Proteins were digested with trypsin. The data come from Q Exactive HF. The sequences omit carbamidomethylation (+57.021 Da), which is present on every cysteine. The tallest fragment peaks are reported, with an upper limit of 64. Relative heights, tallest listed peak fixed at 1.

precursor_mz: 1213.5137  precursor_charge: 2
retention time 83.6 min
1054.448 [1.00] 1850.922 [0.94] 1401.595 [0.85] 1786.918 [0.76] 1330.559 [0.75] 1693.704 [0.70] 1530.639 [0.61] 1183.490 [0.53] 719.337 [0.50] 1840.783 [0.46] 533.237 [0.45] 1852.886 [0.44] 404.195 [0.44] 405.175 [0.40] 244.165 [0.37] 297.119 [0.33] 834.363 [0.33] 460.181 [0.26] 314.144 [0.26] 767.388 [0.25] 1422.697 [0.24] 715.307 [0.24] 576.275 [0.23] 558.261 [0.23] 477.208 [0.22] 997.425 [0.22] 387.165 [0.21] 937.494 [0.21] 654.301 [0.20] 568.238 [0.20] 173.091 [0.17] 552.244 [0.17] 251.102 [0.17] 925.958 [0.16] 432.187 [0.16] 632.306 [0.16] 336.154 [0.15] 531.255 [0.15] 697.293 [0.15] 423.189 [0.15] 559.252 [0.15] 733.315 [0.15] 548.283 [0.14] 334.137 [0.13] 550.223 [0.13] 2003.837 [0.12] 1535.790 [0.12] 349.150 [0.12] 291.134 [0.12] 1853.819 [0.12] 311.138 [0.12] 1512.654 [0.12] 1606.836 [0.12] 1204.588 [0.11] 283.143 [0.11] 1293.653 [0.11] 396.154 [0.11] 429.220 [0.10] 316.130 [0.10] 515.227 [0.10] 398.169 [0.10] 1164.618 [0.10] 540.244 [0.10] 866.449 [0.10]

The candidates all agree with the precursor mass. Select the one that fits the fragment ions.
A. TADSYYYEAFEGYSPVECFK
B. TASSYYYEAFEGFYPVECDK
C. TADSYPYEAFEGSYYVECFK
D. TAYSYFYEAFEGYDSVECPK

D

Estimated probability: 0.99
Assigned peaks: 173.09: b2, 244.17: y2, 251.10: int(YS), 283.14: int(YF-CO), 311.14: int(YF), 316.13: int(FEG-H2O), 334.14: int(FEG), 336.15: b3, 387.17: y3-NH3, 398.17: int(SYF), 404.20: y3, 405.18: b4-H2O, 423.19: b4, 515.23: y4-H2O, 533.24: y4, 568.24: b5-H2O, 632.31: y5, 715.31: b6-H2O, 719.34: y6, 733.32: b6, 834.36: y7, 997.43: y8, 1054.45: y9, 1183.49: y10, 1330.56: y11, 1401.60: y12, 1530.64: y13, 1693.70: y14, 1840.78: y15, 2003.84: y16